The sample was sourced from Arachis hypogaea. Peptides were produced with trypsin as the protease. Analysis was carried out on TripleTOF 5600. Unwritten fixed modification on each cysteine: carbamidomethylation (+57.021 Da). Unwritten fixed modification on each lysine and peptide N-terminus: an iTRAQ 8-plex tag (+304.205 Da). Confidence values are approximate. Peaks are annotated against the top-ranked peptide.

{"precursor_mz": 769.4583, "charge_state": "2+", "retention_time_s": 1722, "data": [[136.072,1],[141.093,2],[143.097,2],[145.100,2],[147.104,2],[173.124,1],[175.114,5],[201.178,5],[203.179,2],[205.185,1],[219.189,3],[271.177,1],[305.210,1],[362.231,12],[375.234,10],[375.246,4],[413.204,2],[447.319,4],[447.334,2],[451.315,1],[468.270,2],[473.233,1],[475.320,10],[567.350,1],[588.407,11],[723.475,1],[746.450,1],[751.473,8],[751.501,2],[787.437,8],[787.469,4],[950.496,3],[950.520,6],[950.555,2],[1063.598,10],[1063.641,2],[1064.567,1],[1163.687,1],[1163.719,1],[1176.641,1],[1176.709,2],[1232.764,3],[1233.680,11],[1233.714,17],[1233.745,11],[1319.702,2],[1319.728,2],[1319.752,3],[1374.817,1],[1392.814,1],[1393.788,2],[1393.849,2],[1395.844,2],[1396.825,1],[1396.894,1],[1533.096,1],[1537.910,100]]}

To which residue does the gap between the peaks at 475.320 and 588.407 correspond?
A residue mass of 113.084, that of leucine or isoleucine (L/I), matches the observed gap of 113.087.

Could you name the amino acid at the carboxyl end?
Residue: arginine (R).

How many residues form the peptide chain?
Length: 11 residues.

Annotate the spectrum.
y3 +SIR: 375.234
y7: 787.437
y8 +Y: 950.496
y9 +L: 1063.598
y10 +I: 1176.641
b1 +G: 362.231
b2 +I: 475.320
b3 +L: 588.407
b4 +Y: 751.473
y2-NH3: 271.177
y4-NH3: 473.233
a2: 447.319
a4: 723.475
int PSID: 413.204

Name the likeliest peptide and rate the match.
GILYPSIDSIR (0.99)

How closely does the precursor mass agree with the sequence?
We calculate m/z 769.4482, so the error is +13.1 ppm.

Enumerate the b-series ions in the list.
b1, b2, b3 and b4.

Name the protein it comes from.
Malic enzyme (Ahy_B02g058031, A0A445ADN6), residues 535 to 545 (shared; other genes: 2).